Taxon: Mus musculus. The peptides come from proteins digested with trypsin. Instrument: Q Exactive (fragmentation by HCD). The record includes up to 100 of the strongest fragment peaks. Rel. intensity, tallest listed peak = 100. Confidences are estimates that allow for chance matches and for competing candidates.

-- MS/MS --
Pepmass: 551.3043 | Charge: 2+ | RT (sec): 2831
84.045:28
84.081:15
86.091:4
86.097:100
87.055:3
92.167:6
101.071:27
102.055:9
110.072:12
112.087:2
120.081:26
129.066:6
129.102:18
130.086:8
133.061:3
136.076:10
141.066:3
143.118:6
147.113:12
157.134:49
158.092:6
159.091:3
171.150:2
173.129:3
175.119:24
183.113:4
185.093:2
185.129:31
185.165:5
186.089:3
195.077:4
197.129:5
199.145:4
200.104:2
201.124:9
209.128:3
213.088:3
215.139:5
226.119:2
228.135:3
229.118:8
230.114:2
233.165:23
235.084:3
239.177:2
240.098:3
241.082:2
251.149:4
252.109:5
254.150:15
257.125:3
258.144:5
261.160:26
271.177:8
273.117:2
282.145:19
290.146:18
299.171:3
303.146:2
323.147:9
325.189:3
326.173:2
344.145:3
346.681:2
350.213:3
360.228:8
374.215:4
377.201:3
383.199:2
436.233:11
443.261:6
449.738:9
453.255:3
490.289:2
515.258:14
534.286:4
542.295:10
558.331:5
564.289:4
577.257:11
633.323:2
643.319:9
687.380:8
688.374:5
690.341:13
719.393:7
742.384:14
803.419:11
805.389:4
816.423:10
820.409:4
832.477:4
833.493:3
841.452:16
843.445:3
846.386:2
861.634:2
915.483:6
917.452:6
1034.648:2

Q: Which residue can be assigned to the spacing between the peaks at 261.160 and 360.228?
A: Delta = 99.068; match: valine (V) (residue mass 99.068).

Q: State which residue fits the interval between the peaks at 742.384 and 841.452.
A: The residue mass of valine (V) is 99.068, which matches the gap of 99.068.

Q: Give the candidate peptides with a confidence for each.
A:
- FLVVQPQDR	99%

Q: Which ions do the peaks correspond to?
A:
175.119 y1
290.146 y2
515.258 y4
643.319 y5
742.384 y6
841.452 y7
261.160 b2
360.228 b3
158.092 y1-17
273.117 y2-17
233.165 a2
325.189 internal-VQP
84.045 Q-17 immonium
86.097 L/I immonium
101.071 Q immonium
112.087 R-17 immonium
120.081 F immonium

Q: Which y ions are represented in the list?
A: y1, y2, y4, y5, y6 and y7.

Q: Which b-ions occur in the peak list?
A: b2 and b3.

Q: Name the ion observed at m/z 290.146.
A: Assignment for m/z 290.146: y2, i.e. the last 2 residues (DR), charge 1+.